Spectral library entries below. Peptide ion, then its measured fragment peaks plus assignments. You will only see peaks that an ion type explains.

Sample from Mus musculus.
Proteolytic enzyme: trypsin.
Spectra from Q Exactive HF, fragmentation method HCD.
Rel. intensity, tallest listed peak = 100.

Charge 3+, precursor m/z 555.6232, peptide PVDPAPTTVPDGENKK
102.055 11 E immonium
129.102 32 y1-H2O
130.086 24 y1-NH3
147.113 41 y1
169.134 22 a2
197.128 9 b2
312.155 21 b3
367.197 10 internal PAPT
372.188 22 internal ENK
394.201 42 y7 2+
480.246 41 b5
549.614 8 parent-H2O 3+
575.315 20 y5
641.286 16 internal PDGENK
660.335 15 b7-H2O
690.340 12 y6
761.384 29 b8-H2O
770.372 8 y7-NH3
779.398 18 b8
787.394 100 y7
Match confidence: high

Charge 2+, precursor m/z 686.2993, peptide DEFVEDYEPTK
102.055 7 E immonium
120.081 58 F immonium
129.102 20 y1-H2O
130.086 12 y1-NH3
136.075 8 Y immonium
147.113 29 y1
171.113 13 internal PT-CO
199.107 12 internal PT
217.082 46 a2
219.149 30 internal FV-CO
245.077 100 b2
247.145 9 internal FV
248.160 8 y2
293.110 3 internal YE
327.201 5 y3-H2O
345.213 77 y3
392.145 36 b3
408.137 4 internal EDY
456.246 7 y4-H2O
474.255 7 y4
491.210 6 b4
637.319 20 y5
752.340 17 y6
863.375 12 y7-H2O
881.386 66 y7
980.456 38 y8
1127.523 19 y9
Match confidence: high